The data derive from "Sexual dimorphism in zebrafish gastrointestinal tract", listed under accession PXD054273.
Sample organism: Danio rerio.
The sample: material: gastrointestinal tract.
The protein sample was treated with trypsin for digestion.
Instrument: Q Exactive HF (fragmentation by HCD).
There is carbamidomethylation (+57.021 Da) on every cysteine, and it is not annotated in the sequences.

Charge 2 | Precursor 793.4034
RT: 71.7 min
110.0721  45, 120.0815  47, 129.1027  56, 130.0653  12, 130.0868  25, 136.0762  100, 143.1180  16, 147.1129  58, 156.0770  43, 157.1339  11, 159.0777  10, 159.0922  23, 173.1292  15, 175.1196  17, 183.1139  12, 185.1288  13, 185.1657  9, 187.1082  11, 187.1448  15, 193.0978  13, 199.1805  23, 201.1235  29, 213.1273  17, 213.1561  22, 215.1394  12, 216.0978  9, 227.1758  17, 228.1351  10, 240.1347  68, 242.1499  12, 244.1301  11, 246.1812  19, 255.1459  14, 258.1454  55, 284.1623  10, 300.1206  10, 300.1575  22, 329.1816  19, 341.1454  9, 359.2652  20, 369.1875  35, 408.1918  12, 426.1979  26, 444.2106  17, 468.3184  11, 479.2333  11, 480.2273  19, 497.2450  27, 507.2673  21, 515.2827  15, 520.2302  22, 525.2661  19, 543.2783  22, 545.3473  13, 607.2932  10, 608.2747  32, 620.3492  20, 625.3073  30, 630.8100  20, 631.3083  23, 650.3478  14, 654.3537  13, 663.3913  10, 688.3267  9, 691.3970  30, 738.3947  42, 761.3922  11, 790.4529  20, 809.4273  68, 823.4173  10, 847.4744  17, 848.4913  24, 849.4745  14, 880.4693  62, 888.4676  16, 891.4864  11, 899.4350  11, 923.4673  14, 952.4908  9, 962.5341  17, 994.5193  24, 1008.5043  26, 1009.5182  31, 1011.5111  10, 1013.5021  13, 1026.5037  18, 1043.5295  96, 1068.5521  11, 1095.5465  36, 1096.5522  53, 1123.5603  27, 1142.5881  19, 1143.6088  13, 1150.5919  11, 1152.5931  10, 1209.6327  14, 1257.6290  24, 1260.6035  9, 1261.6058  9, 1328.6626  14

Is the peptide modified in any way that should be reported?
None to report.

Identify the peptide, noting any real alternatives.
GSLADVYAALQQNVH
Probability: 0.99
Alternatives: none in contention

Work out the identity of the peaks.
110.0721 imm H, 136.0762 imm Y, 156.0770 y1, 157.1339 internal LA-CO, 173.1292 internal SL-CO, 183.1139 internal SL-H2O, 185.1288 internal LA, 201.1235 internal SL, 240.1347 b3-H2O, 242.1499 internal LQ, 255.1459 y2, 258.1454 b3, 300.1575 internal LAD, 329.1816 b4, 369.1875 y3, 426.1979 b5-H2O, 444.2106 b5, 479.2333 y4-H2O, 497.2450 y4, 515.2827 a6, 525.2661 b6-H2O, 543.2783 b6, 608.2747 y5-NH3, 625.3073 y5, 688.3267 b7-H2O, 738.3947 y6, 809.4273 y7, 880.4693 y8, 1026.5037 y9-NH3, 1043.5295 y9, 1142.5881 y10, 1257.6290 y11, 1328.6626 y12

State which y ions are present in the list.
y1, y2, y3, y4, y5, y6, y7, y8, y9, y10, y11 and y12.

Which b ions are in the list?
b3, b4, b5 and b6.

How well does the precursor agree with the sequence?
By calculation the m/z is 793.4021, which means an error of +1.7 ppm.